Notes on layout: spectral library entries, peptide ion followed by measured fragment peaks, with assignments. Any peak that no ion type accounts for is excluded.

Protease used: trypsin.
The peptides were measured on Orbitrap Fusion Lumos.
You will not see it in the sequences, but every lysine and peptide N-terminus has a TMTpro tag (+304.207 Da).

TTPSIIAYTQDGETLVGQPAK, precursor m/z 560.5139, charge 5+
136.075|10 = imm Y
186.087|6 = int. GQ
215.138|6 = int. TL
244.091|3 = int. QD
261.682|3 = y2++
265.117|4 = int. YT
270.108|3 = int. GET-H2O
285.155|5 = int. VGQ
288.118|3 = int. GET
305.214|5 = cleaved tag
310.208|56 = y3++
345.141|4 = int. TQD
406.262|12 = b1
451.319|75 = y1
489.295|8 = b2-H2O
507.310|42 = b2
522.357|45 = y2
619.409|100 = y3
663.398|4 = a4
673.383|42 = b4-H2O
691.394|48 = b4
776.482|10 = a5
786.470|10 = b5-H2O
804.479|63 = b5
917.564|11 = b6
988.601|11 = b7
1151.657|4 = b8
1252.711|2 = b9
P(correct): 98%

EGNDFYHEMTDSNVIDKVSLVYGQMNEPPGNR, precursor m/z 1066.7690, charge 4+
110.071|29 = imm H
136.075|12 = imm Y
267.108|9 = int. HE
305.213|6 = cleaved tag
434.257|8 = b1
443.235|10 = y4
523.259|11 = y5-NH3
540.287|100 = y5
584.272|50 = b7++
648.793|83 = b8++
669.331|8 = y6
714.313|22 = b9++
720.347|50 = b4
755.830|10 = b10-H2O++
764.838|10 = b10++
783.372|11 = y7
822.349|25 = b11++
865.870|7 = b12++
867.415|43 = b5
922.886|18 = b13++
972.422|23 = b14++
1002.487|15 = a6
1030.478|71 = b6
1047.059|19 = y16++
1099.492|30 = y10
1104.569|8 = y17++
1105.074|14 = y17++ M+1
1161.111|11 = y18++
1167.542|6 = b7
1262.554|36 = y11
1296.586|4 = b8
1311.190|9 = y21++
1361.627|16 = y12
1419.222|7 = y23++
1474.695|6 = y13
1475.709|7 = y13 M+1
1476.725|7 = y13 M+2
1484.744|8 = y24++
1485.244|18 = y24++ M+1
1549.272|5 = y25++
1549.764|14 = y25++ M+1
1561.737|19 = y14
1660.806|5 = y15
1661.812|7 = y15 M+1
P(correct): 99%

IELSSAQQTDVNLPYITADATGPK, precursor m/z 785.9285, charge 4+
136.076|7 = imm Y
233.128|12 = int. PY-CO
261.122|26 = int. PY
274.689|30 = y2++
288.119|10 = int. TAD
303.199|6 = y3++
305.213|11 = cleaved tag
329.145|8 = int. DVN
374.206|13 = int. LPY
418.298|16 = b1
451.319|48 = y1
475.253|7 = int. PYIT
547.340|26 = b2
548.373|100 = y2
605.393|87 = y3
660.424|36 = b3
661.319|13 = int. PYITAD
706.438|31 = y4
729.444|13 = b4-H2O
747.456|26 = b4
759.467|8 = y5-H2O
777.476|13 = y5
816.477|22 = b5-H2O
834.487|31 = b5
887.514|15 = b6-H2O
892.501|9 = y6
905.523|43 = b6
963.542|8 = y7
1033.581|30 = b7
1046.582|7 = y8-H2O
1064.593|7 = y8
1065.591|9 = y8 M+1
1161.644|6 = b8
P(correct): 99%